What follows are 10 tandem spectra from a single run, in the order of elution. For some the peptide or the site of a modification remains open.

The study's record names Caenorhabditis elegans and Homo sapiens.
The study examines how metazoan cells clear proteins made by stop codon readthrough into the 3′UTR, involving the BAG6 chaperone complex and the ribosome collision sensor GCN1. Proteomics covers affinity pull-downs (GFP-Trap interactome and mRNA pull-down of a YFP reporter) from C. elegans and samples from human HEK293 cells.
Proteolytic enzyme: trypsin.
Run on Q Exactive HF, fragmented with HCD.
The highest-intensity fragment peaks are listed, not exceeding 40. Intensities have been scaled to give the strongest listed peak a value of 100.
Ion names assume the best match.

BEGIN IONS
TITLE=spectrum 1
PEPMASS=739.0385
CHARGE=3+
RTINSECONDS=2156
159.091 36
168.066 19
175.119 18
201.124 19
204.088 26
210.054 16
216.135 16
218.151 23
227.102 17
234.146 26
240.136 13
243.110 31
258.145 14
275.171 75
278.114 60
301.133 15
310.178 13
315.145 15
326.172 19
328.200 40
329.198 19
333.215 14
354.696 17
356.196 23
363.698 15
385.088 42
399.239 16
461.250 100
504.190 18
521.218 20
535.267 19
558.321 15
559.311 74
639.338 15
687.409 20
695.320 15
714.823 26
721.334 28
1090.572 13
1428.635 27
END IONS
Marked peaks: 234.146 y2 +SK, 333.215 y3 +V, 559.311 y5 +PE, 687.409 y6 +K, 695.320 y12 2+, 363.698 b6 2+, 535.267 b9 2+ +VED, 1428.635 b12 +EDD, 714.823 b12 2+, 216.135 y2-H2O, 240.136 b4-NH3 2+, 354.696 b6-H2O 2+, 326.172 PEV internal
Candidate: RKPNETVEDEDDVKPEVSK with an M+1 precursor
Match probability: 90%
PTMs: none | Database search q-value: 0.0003 | Taxon: Caenorhabditis elegans

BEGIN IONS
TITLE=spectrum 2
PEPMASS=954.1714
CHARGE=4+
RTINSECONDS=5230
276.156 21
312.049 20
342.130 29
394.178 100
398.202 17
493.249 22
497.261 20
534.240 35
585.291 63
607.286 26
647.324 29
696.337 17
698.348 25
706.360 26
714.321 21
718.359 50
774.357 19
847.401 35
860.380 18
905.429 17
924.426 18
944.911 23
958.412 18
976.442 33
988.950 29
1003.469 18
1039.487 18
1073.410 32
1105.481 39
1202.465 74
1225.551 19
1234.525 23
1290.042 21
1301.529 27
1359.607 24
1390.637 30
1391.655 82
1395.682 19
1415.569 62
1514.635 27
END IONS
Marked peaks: 276.156 y2 +EK, 534.240 y4 +EE, 647.324 y5 +L, 718.359 y6 +A, 847.401 y7 +E, 976.442 y8 +E, 1105.481 y9 +E, 1234.525 y10 +E, 924.426 b18 2+, 988.950 b19 2+ +E, 1039.487 b20 2+ +T, 774.357 b22 3+ +QD, 1225.551 b23 2+ +E, 1290.042 b24 2+ +E, 860.380 b24 3+
Candidate: SPSPSPHEGSPTGIEHHLETQDEEEEEEALEEEK with an M+1 precursor
Match probability: 90%
PTMs: none | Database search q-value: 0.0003 | Taxon: Caenorhabditis elegans

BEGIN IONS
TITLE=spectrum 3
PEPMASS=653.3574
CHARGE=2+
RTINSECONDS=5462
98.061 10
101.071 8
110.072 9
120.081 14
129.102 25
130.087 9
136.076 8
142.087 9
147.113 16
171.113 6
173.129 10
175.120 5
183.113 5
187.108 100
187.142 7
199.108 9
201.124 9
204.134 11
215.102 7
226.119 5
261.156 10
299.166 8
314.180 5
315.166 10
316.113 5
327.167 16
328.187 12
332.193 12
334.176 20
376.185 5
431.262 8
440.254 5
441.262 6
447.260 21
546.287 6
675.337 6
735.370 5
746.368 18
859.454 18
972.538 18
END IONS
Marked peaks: 147.113 y1 +K, 204.134 y2 +G, 332.193 y3 +Q, 431.262 y4 +V, 546.287 y5 +D, 675.337 y6 +E, 746.368 y7 +A, 859.454 y8 +I, 972.538 y9 +L, 334.176 b2 +FK[Carboxymethyl], 447.260 b3 +L, 129.102 y1-H2O, 130.087 y1-NH3, 187.108 y2-NH3, 314.180 y3-H2O, 315.166 y3-NH3, 215.102 DV internal, 316.113 AED internal, 101.071 imm. Q, 120.081 imm. F
Candidate: FK[Carboxymethyl]LIAEDVQGK
Match probability: 75%

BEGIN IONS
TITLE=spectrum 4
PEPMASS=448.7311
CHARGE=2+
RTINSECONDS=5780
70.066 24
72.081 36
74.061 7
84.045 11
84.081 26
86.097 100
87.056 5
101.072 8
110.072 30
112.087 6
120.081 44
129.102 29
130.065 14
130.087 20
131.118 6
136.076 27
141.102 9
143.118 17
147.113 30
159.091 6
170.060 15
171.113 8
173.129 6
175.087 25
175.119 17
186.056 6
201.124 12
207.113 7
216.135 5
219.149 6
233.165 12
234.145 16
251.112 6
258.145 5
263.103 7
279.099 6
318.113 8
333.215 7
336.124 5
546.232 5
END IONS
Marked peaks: 147.113 y1 +K, 234.145 y2 +S, 333.215 y3 +V, 318.113 b2 +W[Oxidation]D, 129.102 y1-H2O, 130.087 y1-NH3, 216.135 y2-H2O, 546.232 b4-H2O, 175.087 a1, 72.081 imm. V, 84.081 imm. K-NH3, 120.081 imm. F, 159.091 imm. W
Candidate: W[Oxidation]DFVVSK
Match probability: 65%

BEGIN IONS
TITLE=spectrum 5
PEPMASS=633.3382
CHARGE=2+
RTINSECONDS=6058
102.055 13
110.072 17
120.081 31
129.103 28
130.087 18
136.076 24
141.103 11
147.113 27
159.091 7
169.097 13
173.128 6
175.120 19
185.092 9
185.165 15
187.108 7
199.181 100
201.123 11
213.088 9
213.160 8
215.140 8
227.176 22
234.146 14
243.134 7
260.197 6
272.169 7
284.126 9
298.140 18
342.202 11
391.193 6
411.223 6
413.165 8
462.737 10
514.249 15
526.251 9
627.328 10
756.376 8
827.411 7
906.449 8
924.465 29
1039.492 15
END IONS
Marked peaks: none made
Candidate: not identified

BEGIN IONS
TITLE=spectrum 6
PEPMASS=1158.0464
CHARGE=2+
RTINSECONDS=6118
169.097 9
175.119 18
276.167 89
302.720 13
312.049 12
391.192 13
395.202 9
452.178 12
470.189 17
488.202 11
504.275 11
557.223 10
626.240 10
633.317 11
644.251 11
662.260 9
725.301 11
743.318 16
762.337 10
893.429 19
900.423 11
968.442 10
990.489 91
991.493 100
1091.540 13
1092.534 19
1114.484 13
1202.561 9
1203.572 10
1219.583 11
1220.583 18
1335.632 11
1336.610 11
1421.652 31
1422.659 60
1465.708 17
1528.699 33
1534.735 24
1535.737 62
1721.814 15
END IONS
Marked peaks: 175.119 y1 +R, 276.167 y2 +T, 391.192 y3 +D, 504.275 y4 +I, 633.317 y5 +E, 893.429 y7 +PY, 990.489 y8 +P, 1091.540 y9 +T, 1219.583 y10 +Q, 1421.652 y12 +SD, 1534.735 y13 +I, 1092.534 y20 2+, 1202.561 y10-NH3, 488.202 b5-H2O, 662.260 b7-H2O, 991.493 y8 isotope, 1203.572 y10-NH3 isotope, 1220.583 y10 isotope, 1422.659 y12 isotope, 1535.737 y13 isotope
Candidate: ESSTTSSVISDQTPPYEIDTR with an M+2 precursor
Match probability: 98%
PTMs: none | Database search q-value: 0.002 | Taxon: Caenorhabditis elegans

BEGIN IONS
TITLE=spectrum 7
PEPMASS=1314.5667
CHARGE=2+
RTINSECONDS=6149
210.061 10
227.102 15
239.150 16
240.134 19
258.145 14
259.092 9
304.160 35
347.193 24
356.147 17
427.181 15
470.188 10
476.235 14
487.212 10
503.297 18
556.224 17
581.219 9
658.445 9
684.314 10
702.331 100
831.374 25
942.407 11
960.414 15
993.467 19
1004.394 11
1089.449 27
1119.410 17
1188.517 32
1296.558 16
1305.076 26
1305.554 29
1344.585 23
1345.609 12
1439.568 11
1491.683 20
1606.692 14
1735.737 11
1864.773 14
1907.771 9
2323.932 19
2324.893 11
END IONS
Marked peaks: 347.193 y3 +AEK, 476.235 y4 +E, 702.331 y6 +PE, 831.374 y7 +E, 960.414 y8 +E, 1089.449 y9 +E, 1188.517 y10 +V, 1491.683 y13 +FGV, 1606.692 y14 +D, 1735.737 y15 +E, 1864.773 y16 +E, 487.212 b4, 1439.568 b12, 258.145 y2-H2O, 684.314 y6-H2O, 942.407 y8-H2O, 239.150 b2-H2O, 240.134 b2-NH3, 470.188 b4-NH3, 1004.394 b8-NH3, 1119.410 b9-NH3, 1907.771 b16-H2O, 1305.076 precursor-H2O 2+, 1305.554 precursor-NH3 2+, 227.102 EP internal, 259.092 EE internal, 427.181 PEEA internal, 556.224 PEEAE internal
Candidate: QKDDFEEEDFGVVEEEPEEAEK with an M+1 precursor
Match probability: 99%
PTMs: none | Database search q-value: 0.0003 | Taxon: Caenorhabditis elegans

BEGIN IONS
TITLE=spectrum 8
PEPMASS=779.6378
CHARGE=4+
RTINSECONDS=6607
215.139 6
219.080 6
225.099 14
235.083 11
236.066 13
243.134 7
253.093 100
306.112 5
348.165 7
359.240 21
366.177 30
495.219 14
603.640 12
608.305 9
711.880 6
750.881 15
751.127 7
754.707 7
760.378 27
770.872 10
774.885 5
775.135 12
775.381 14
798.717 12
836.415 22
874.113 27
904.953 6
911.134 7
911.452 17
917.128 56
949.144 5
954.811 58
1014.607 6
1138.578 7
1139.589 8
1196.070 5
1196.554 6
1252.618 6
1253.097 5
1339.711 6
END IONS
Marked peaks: 359.240 y3 +ALR, 711.880 y11 2+, 904.953 y14 2+ +EQE, 603.640 y14 3+, 760.378 y18 3+, 798.717 y19 3+ +D, 874.113 y21 3+ +LI, 917.128 y22 3+ +E, 954.811 y23 3+ +L, 253.093 b2 +DH, 366.177 b3 +L, 495.219 b4 +E, 608.305 b5 +L, 836.415 b7 +ID, 235.083 b2-H2O, 348.165 b3-H2O, 225.099 a2, 774.885 precursor-H2O 4+, 775.135 precursor-NH3 4+, 215.139 LE-CO internal, 243.134 LE internal, 775.381 precursor-NH3 4+ isotope
Candidate: DHLELIDQLNDEQERRHQEELDALR with an M+1 precursor
Match probability: 90%
PTMs: none | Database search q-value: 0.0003 | Taxon: Caenorhabditis elegans

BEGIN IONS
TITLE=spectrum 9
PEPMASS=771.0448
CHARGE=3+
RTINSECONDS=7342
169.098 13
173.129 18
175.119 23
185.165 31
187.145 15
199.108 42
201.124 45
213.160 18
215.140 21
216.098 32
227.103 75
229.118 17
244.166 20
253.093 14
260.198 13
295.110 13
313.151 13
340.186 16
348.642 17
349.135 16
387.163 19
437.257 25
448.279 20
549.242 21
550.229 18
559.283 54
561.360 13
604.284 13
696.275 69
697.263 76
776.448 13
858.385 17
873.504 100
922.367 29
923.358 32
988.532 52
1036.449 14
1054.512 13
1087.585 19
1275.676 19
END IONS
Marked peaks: 260.198 y2 +IK, 448.279 y4 +TS, 561.360 y5 +L, 776.448 y7 +SQ, 873.504 y8 +P, 437.257 y8 2+, 988.532 y9 +D, 1087.585 y10 +V, 1275.676 y12 +ST, 387.163 b3 +RDN[Deamidated], 550.229 b4 +Y, 697.263 b5 +M[Oxidation], 349.135 b5 2+, 923.358 b7 +PE, 1036.449 b8 +I, 173.129 IS-CO internal, 187.145 LT-CO internal, 199.108 PE-CO internal, 201.124 IS internal, 215.140 LT internal, 216.098 SQ internal, 227.103 PE internal, 313.151 PSQ internal, 340.186 PEI internal
Candidate: RDN[Deamidated]YM[Oxidation]PEISTVDPSQLTSIK
Match probability: 95%
PTMs: deamidation on N3 and oxidation on M5 | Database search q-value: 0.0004 | Taxon: Caenorhabditis elegans

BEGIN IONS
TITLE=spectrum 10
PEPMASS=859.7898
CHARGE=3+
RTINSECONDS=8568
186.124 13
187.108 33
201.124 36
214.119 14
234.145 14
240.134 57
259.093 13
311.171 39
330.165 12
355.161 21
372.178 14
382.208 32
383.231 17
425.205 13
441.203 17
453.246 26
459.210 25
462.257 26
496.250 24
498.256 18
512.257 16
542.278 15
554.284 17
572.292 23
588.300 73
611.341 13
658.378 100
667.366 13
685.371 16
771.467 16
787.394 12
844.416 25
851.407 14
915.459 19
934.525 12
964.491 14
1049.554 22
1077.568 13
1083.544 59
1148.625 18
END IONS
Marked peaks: 462.257 y3 +K[Carboxymethyl]EK, 658.378 y5 +PV, 771.467 y6 +I, 934.525 y7 +Y, 1049.554 y8 +D, 1148.625 y9 +V
Candidate: WSLQSVNVSDISLVDYIPVK[Carboxymethyl]EK
Match probability: 35%
Close rivals: WSLQSVNVSDISLVDYIPVKEK[Carboxymethyl], probability 5%
Same sequence; the site is what is uncertain.